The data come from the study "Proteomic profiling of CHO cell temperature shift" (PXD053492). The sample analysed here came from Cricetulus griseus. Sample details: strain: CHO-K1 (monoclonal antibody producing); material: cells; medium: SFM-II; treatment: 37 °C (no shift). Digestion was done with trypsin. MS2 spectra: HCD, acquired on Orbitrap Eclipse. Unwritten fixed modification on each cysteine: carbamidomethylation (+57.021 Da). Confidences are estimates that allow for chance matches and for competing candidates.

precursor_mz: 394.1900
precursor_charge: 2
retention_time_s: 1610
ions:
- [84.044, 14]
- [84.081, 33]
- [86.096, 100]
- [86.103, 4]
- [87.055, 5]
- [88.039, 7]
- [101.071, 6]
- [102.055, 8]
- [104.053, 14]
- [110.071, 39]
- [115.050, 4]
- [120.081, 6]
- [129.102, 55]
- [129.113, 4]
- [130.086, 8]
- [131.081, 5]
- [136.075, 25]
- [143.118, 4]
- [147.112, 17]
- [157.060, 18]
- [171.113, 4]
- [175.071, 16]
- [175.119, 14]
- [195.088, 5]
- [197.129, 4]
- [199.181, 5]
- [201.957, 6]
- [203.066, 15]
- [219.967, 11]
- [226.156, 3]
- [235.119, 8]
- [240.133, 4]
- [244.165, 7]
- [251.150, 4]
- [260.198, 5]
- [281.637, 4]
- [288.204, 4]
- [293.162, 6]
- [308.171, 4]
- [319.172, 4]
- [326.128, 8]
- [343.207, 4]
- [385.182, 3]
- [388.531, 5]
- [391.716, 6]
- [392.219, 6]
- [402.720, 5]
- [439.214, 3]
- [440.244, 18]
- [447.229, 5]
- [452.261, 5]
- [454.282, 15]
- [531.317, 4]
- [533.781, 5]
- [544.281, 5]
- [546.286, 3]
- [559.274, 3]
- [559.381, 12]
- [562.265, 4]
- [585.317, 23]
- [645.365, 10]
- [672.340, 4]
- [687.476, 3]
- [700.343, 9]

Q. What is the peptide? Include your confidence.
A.
1) SDMGHLK - confident

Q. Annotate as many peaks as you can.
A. {"imm(K-NH3)": 84.081, "imm(L/I)": 86.096, "imm(D)": 88.039, "imm(M)": 104.053, "imm(H)": 110.071, "y1-H2O": 129.102, "y1-NH3": 130.086, "y1": 147.112, "a2": 175.071, "b2": 203.066, "y2": 260.198, "y5^2": 293.162, "int GHL": 308.171, "int MGH": 326.128, "p-H2O^2": 385.182, "int MGHL": 439.214, "y5": 585.317, "y6": 700.343}

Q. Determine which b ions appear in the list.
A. b2.

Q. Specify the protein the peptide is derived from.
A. Proliferating cell nuclear antigen (PCNA, P57761), residues 242 to 248.

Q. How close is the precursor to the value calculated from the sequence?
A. -5.0 ppm, based on a calculated m/z of 394.1920.